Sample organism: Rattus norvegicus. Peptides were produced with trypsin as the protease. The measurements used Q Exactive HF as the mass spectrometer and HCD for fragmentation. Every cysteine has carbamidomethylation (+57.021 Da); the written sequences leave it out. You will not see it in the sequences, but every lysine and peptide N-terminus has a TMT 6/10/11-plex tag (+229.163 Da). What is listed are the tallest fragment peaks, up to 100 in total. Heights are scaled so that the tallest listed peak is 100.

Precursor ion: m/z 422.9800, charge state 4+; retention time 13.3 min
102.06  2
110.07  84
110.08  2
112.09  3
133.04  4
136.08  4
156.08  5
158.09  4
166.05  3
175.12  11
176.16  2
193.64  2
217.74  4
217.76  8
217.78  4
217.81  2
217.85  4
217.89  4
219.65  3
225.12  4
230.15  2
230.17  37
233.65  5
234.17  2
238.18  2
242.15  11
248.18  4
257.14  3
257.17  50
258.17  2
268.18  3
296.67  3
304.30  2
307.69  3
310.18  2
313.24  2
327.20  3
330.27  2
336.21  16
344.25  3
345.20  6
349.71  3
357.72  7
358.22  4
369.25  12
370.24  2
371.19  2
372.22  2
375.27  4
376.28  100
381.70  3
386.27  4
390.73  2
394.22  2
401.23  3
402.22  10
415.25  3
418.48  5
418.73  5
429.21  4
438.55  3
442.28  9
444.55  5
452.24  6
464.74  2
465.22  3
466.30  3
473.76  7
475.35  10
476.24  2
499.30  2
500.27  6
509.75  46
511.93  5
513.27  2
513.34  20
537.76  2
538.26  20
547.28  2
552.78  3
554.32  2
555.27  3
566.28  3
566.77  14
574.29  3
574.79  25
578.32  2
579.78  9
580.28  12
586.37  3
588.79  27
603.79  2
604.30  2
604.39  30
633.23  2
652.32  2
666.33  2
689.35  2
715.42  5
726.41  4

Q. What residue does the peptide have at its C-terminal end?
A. Lysine, K.

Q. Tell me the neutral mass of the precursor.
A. 1687.891 Da, from (m/z − 1.00728) × 4.

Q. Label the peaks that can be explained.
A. 110.07 is immonium H; 112.09 is immonium R-NH3; 133.04 is immonium C(cam); 136.08 is immonium Y; 193.64 is b1++; 230.17 is cleaved tag; 233.65 is b2-NH3++; 257.17 is y2++; 307.69 is y3++; 327.20 is y4-H2O++; 336.21 is y4++; 372.22 is b4++; 376.28 is y1+; 418.48 is prec-H2O++++; 418.73 is prec-NH3++++; 438.55 is b9+++; 452.24 is b5++; 465.22 is y6-NH3++; 466.30 is b2-NH3+; 509.75 is b6++; 513.34 is y2+; 538.26 is b7++; 555.27 is y7++; 579.78 is b8-H2O++; 580.28 is b8-H2O++ 13C; 588.79 is b8++; 603.79 is y8++; 604.30 is y8++ 13C; 652.32 is y9++; 726.41 is b4-NH3+

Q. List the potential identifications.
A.
- RPPYCDGTHK - near certain

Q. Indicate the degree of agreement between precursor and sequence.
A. The error is +2.3 ppm relative to the theoretical m/z of 422.9790.